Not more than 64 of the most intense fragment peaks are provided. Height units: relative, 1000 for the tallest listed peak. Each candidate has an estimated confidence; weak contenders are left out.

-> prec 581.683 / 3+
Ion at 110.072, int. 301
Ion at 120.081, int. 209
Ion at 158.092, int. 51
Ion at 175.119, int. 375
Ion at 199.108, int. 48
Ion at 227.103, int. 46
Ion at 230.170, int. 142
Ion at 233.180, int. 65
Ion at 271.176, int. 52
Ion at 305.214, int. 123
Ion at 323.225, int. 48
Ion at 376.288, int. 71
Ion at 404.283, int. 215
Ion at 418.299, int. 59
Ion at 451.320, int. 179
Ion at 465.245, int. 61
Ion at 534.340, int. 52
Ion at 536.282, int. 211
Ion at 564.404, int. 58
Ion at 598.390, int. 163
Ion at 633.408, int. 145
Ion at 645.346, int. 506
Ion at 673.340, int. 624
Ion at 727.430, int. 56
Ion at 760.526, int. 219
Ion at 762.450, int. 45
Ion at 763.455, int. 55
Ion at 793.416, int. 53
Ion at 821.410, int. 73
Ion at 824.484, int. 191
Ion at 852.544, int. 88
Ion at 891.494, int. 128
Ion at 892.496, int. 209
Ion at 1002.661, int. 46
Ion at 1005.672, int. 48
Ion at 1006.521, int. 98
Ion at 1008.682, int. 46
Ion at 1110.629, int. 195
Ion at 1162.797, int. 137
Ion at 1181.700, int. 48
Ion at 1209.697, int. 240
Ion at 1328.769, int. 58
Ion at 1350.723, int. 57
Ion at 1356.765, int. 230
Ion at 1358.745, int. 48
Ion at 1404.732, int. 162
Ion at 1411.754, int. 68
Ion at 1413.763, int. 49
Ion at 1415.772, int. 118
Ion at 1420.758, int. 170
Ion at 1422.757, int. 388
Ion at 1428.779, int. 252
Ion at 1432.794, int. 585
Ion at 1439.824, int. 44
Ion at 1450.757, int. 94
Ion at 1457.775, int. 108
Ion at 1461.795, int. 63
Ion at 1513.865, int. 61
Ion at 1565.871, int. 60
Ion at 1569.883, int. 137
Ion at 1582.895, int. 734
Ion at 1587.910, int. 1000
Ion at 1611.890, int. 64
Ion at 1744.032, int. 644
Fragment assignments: y1 at 175.119 | y4 at 534.340 | y5 at 633.408 | y6 at 762.450 | y7 at 891.494 | y8 at 1006.521 | b2 at 852.544 | b4 at 1110.629 | b5 at 1209.697 | b6 at 1356.765 | y1-17 at 158.092 | y2-17 at 271.176 | a5 at 1181.700 | a6 at 1328.769 | immonium F at 120.081 | tag ion at 305.214
Candidate: [+304.2071]-K[+304.2071]DEEVFVIR, probability 99%
Matched intensity: 19%; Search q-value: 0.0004; Protein match: Xin actin-binding repeat-containing protein 1-like (LOC103065898, A0A9F5MTW9); Protein positions: 907-915; Protein's organism: Python bivittatus; Order not fixed by the main ion series: V7-I8

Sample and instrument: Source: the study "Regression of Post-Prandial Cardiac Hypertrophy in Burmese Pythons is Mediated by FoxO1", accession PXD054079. The sample was sourced from Python bivittatus. Experimental condition: material: heart ventricle tissue; mixed: pooled feeding timepoints (TMT multiplex). Protease for the digest: trypsin. Recorded on Q Exactive HF-X. Note that fragments of known charge are reported as if singly charged.